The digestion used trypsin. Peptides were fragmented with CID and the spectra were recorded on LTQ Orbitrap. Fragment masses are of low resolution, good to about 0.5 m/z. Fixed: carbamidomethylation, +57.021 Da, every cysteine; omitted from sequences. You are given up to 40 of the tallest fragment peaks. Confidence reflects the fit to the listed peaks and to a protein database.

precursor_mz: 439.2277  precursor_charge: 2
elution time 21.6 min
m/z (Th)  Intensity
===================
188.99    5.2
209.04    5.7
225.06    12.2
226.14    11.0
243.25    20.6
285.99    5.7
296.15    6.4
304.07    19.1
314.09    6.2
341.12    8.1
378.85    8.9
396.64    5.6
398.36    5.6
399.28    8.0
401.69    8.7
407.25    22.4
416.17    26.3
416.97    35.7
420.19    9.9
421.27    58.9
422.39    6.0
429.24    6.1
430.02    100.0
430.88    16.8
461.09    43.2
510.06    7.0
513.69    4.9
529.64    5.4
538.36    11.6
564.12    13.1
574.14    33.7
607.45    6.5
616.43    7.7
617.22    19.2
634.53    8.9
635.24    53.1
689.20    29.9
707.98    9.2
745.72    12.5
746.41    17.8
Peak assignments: 188.99 y2+, 304.07 y3+, 416.97 y4+, 564.12 y5+, 635.24 y6+, 314.09 b3+, 461.09 b4+, 574.14 b5+, 689.20 b6+, 617.22 y6-H2O+, 225.06 b2-H2O+, 296.15 b3-H2O+, 430.02 precursor-H2O++
Rank 1: NKAM[+15.9949]LDGL (confidence 99%)
Chemical formula: C36H64N10O13S; Theoretical neutral mass: 876.4375 Da; Precursor mass error: +3.8 ppm; Cleavages seen: 5 of 7; Measured neutral mass: 876.441 Da; Residues whose order the peaks leave open: N1-K2, G7-L8